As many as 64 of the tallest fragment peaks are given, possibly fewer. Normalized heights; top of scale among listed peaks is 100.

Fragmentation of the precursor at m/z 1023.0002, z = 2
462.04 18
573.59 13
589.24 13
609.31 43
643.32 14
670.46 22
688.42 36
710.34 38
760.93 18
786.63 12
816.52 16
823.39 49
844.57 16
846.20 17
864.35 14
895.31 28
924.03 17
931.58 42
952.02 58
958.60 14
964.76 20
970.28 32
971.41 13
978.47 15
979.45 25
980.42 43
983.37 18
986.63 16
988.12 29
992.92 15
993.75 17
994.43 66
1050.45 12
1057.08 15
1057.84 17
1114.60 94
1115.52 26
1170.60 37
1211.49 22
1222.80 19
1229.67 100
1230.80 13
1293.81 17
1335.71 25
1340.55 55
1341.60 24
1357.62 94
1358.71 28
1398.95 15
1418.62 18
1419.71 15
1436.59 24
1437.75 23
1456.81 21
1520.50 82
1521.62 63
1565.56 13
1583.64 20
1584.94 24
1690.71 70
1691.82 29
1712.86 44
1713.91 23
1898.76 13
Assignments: y4 462.04 | y5 +F 609.31 | y6 +T 710.34 | y7 +L 823.39 | y8 +M[Oxidation] 970.28 | y10 +GS 1114.60 | y11 +D 1229.67 | y12 +Q 1357.62 | y13 +Y 1520.50 | y13++ 760.93 | y15 +GL 1690.71 | y15++ 846.20 | y17++ +LV 952.02 | b7 688.42 | b8 +Q 816.52 | b9 +D 931.58 | b12 +GSM[Oxidation] 1222.80 | b13 +L 1335.71 | b14 +T 1436.59 | b15 +F 1583.64 | b16 +E 1712.86 | b18 +GE 1898.76 | y11-H2O 1211.49 | b7-H2O 670.46 | b14-H2O 1418.62 | y8 isotope 971.41 | y10 isotope 1115.52 | y11 isotope 1230.80 | y12 isotope 1358.71 | b14 isotope 1437.75 | y13 isotope 1521.62 | y15 isotope 1691.82 | b16 isotope 1713.91
Ranked matches:
1. AALVGLYQDGSM[Oxidation]LTFEGEK	confident, 99%
Mods: oxidation on M12
Chemical formula: C90H141N21O31S
Matched intensity: 65%
Backbone bonds with an ion: 13 of 18
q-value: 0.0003
Stretches of unproven order: L3-V4, G5-L6, G10-S11, G17-E18

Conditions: Organisms in this study: Triticum aestivum and [Pennisetum] glaucum subsp. monodii. Recorded for this sample: extract: total protein, SDS-PAGE pre-fractionated, in-gel tryptic digest. Peptides were produced with trypsin as the protease. How were the spectra acquired? On LTQ Orbitrap Elite, using CID. Fragment m/z values are accurate only to about 0.5.